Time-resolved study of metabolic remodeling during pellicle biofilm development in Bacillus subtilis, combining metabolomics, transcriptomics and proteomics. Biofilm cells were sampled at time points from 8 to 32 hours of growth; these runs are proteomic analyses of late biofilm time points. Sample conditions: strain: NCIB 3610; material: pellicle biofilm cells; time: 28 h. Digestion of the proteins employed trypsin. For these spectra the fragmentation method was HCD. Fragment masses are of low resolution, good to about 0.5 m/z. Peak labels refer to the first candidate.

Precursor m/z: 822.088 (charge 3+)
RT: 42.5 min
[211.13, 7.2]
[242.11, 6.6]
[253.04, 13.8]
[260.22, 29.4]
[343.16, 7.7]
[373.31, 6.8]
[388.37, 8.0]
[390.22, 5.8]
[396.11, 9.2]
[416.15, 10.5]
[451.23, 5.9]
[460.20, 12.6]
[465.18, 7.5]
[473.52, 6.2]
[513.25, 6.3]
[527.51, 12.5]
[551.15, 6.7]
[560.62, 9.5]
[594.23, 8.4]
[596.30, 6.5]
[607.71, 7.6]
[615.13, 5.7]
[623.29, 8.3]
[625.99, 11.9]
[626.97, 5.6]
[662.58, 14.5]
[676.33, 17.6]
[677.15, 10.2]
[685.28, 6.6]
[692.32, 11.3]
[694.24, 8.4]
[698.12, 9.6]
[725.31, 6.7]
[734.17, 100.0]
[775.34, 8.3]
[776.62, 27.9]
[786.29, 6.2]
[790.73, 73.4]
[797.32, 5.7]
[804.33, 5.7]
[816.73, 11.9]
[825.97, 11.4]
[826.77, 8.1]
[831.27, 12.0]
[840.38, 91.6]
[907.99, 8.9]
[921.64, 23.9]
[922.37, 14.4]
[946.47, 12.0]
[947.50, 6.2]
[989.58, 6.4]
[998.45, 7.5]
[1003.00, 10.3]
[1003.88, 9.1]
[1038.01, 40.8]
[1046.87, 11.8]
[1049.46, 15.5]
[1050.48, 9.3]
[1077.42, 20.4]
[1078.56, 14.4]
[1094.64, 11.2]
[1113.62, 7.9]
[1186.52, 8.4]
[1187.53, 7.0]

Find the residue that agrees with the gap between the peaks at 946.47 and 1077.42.
The observed gap, 130.95, agrees with the residue mass of methionine (M), 131.04.

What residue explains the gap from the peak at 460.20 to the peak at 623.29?
A difference of 163.09 is observed; it matches tyrosine (Y), residue mass 163.06.

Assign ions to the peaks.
{"211.13": "b2-NH3", "242.11": "y2-H2O", "260.22": "y2", "343.16": "b3", "373.31": "y3", "388.37": "b7^2", "460.20": "y4", "513.25": "b5", "527.51": "b14^3", "607.71": "b11^2", "623.29": "y5", "625.99": "y10^2", "676.33": "b6 or b12^2", "694.24": "y11^2", "698.12": "b18^3", "734.17": "b13^2", "775.34": "b7", "786.29": "y6", "790.73": "b14^2", "840.38": "b15^2", "921.64": "b16^2", "946.47": "b9", "947.50": "b9 iso1", "998.45": "y8", "1003.00": "b17^2", "1046.87": "b18^2", "1077.42": "b10", "1078.56": "b10 iso1", "1113.62": "y9"}

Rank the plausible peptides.
ARDGLYVNGMHHDLVYYSLLK - 99%

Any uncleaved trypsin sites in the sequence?
Yes: after R2 (1 in all).

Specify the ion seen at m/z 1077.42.
The annotation at m/z 1077.42 is b10, which stands for the first 10 residues (ARDGLYVNGM), charge 1+.

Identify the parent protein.
Putative ribosomal N-acetyltransferase YdaF (ydaF, P96579), residues 156 to 176.